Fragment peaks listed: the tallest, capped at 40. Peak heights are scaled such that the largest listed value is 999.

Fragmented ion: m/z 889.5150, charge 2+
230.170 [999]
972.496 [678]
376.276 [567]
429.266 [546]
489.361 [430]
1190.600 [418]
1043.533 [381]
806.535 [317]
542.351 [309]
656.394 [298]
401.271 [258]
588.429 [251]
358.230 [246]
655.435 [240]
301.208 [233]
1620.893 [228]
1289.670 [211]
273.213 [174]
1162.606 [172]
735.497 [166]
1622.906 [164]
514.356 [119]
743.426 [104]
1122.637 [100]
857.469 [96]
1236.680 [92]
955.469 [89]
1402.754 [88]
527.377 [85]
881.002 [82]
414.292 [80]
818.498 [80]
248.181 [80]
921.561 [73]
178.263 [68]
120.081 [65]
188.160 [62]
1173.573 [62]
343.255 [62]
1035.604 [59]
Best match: (+229.16)-AGALNSNDAFVLK(+229.16)
Est. probability: 0.99
Calculated monoisotopic mass: 1777.0140 Da; Matched intensity: 87%; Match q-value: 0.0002; Neutral mass: 1777.015 Da; Order not fixed by the main ion series: none
Annotation: cleaved tag (230.17) | b8 (972.50) | y1 (376.28) | b3 (429.27) | y2 (489.36) | b10 (1190.60) | b9 (1043.53) | y5 (806.54) | b4 (542.35) | b5 (656.39) | a3 (401.27) | y3 (588.43) | b2 (358.23) | b1 (301.21) | b11 (1289.67) | a1 (273.21) | a10 (1162.61) | y4 (735.50) | a4 (514.36) | b6 (743.43) | y8 (1122.64) | b7 (857.47) | y9 (1236.68) | b8-NH3 (955.47) | b12 (1402.75) | prec-NH3²⁺ (881.00) | y6 (921.56) | imm. F (120.08) | b10-NH3 (1173.57) | y7 (1035.60)

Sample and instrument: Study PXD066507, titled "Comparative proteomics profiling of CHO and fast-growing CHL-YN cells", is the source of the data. The sample was obtained from Cricetulus griseus. The digest was prepared with trypsin. Spectra from Orbitrap Fusion Lumos, fragmentation method HCD.